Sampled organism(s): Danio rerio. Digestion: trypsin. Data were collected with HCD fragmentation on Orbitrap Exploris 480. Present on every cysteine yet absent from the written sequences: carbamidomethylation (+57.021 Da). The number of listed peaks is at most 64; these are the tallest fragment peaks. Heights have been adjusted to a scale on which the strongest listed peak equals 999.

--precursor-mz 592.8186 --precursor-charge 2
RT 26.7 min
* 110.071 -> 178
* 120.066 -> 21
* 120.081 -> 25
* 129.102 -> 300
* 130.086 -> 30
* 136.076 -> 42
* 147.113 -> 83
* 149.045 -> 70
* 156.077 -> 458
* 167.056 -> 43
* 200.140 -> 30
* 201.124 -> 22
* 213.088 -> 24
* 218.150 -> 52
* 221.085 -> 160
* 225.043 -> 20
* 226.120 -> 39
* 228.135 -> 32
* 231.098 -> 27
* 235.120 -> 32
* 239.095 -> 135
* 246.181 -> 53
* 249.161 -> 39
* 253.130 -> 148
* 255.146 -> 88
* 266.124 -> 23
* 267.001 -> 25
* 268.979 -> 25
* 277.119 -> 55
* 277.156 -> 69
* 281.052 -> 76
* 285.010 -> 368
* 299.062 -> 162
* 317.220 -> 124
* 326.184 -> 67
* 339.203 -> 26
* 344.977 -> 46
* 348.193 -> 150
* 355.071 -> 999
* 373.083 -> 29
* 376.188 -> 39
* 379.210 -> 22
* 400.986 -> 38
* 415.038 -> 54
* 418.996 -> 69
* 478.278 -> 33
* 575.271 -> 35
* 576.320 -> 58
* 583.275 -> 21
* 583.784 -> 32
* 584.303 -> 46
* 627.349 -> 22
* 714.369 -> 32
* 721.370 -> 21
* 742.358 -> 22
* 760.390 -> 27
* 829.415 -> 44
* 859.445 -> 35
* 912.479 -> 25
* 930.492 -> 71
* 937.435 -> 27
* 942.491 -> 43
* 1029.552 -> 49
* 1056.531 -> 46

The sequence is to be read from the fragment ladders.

With m/z 592.8186 and charge 2+, the precursor has a neutral mass of 1183.623 Da.

y ions: C-terminus first, starting mass water plus a proton (19.018):
y1 156.077: +137.059 = H
y2 255.146: +99.069 = V
y3 326.184: +71.038 = A
y 627.349: +301.165 = a gap that this step does not resolve
y 714.369: +87.020 = S
y 829.415: +115.046 = D
y 942.491: +113.076 = L/I
y 1056.531: +114.040 = N
From the last y ion up to MH+: 128.10 = K

b ions in order from the N-terminus, measured from a proton (1.007):
b 760.390: +759.383 = a gap that this step does not resolve
b 859.445: +99.055 = V
b 930.492: +71.047 = A
b 1029.552: +99.060 = V
The whole peptide (MH+ - H2O) lies 137.07 above the last b ion, matching H

Given the precursor mass, the b ion at 760.390 and the y ion at 627.349 break bonds that are 202.10 apart: possibly T + T

Together the steps give KNLDS[202.10 Da]VAVH, with each open stretch written as its mass. L is written for L/I.

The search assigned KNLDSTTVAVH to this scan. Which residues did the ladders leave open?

- TT: calculated 202.095, observed 202.10
The whole peptide comes to 1183.620 Da, against 1183.623 measured.

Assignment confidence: 99%
Ions assigned: imm H = 110.071; y1 = 156.077; b2-NH3 = 226.120; y2 = 255.146; y3 = 326.184; b3-NH3 = 339.203; parent-NH3^2 = 584.303; y6 = 627.349; y7 = 714.369; b7 = 760.390; y8 = 829.415; b8 = 859.445; b9-H2O = 912.479; b9 = 930.492; y9 = 942.491; b10 = 1029.552; y10 = 1056.531